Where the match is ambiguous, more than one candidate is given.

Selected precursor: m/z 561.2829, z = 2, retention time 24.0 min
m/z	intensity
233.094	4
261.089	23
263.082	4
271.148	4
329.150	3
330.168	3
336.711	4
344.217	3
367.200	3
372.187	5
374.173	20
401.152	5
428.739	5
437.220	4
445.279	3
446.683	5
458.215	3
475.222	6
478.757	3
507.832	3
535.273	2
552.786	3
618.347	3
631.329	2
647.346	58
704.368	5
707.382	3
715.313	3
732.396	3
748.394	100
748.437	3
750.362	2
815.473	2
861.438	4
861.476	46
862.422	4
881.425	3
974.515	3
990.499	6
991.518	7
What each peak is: {"647.346": "y6", "748.394": "y7 +T", "861.476": "y8 +I", "261.089": "b2 +ME", "374.173": "b3 +I", "475.222": "b4 +T", "233.094": "a2"}
Proposed sequence: MEITSSNLAR
Posterior probability: 65%
Other contenders: none of these [35%]

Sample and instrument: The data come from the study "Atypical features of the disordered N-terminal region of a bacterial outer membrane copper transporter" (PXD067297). Source organism: Caulobacter vibrioides NA1000. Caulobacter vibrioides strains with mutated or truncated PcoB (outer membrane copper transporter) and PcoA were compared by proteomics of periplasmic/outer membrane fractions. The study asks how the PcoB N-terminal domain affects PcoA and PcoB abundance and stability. Experimental condition: strain: NA1000; medium: PYE. Cleaved with trypsin. Mass spectrometer used: timsTOF Pro.